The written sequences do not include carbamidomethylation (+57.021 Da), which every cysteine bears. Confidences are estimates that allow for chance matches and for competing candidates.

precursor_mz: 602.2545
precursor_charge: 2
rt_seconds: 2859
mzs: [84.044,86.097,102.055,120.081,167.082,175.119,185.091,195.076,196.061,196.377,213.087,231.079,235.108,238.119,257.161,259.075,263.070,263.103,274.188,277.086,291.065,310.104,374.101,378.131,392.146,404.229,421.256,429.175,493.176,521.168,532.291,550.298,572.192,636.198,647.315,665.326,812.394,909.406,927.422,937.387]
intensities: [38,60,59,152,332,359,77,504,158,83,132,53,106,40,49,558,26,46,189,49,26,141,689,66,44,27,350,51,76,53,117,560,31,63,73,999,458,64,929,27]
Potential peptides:
  EM[Oxidation]DFDEFVR (99%)
Elemental formula: C52H74N12O19S
Matched intensity: 79%
Backbone bonds with an ion: 7 of 8
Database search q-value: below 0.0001
Protein match: EF-hand domain-containing protein (SMACR_12786, A0A8S8ZSC3)
Residues: 58-66
Residues whose order the peaks leave open: E1-M2
Fragment annotation: [(665.326, "y5"), (927.422, "y7"), (374.101, "b3-H2O"), (550.298, "y4"), (259.075, "b2-H2O"), (812.394, "y6"), (175.119, "y1"), (421.256, "y3"), (274.188, "y2"), (120.081, "imm. F"), (213.087, "b2-CH4SO"), (532.291, "y4-H2O"), (235.108, "int. DF-CO"), (647.315, "y5-H2O"), (378.131, "int. DFD"), (909.406, "y7-H2O"), (636.198, "b5-H2O"), (102.055, "a1"), (521.168, "b4-H2O"), (277.086, "b2"), (257.161, "y2-NH3"), (263.103, "int. DF"), (392.146, "int. FDE"), (84.044, "imm. E-H2O"), (404.229, "y3-NH3"), (263.070, "int. M[Oxidation]D")]

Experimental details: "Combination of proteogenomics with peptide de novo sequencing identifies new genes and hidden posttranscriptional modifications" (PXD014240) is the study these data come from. Source species: Sordaria macrospora. Proteolysis: trypsin.